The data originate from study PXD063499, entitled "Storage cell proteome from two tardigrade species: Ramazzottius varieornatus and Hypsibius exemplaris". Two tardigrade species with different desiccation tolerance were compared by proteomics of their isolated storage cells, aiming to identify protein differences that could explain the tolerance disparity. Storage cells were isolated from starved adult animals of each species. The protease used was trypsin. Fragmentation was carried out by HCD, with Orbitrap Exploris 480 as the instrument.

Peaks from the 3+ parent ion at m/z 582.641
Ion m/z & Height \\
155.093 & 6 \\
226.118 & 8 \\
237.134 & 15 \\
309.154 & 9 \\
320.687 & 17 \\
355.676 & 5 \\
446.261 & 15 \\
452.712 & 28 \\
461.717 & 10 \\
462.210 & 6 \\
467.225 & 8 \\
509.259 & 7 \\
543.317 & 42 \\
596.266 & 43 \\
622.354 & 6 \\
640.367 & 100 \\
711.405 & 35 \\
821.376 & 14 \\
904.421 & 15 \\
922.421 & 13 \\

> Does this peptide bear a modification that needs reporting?
No reportable modification.

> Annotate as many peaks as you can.
y4 446.261
y5 543.317
y6 640.367
y6^2 320.687
y7 711.405
b2 237.134
b4 467.225
b5 596.266
b7 821.376
b8 922.421
b8^2 461.717
y6-H2O 622.354
b8-H2O 904.421
b8-H2O^2 452.712
b9-H2O^2 509.259
int. PQ 226.118

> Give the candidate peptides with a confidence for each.
VHETEPQTLAPPPTTK [secure, 99%]

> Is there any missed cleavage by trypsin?
Zero.

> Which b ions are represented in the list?
b2, b4, b5, b7 and b8.

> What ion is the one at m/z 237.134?
The identity of the m/z 237.134 peak is b2: the first 2 residues (VH), charge 1+.

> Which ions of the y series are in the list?
y4, y5, y6 and y7.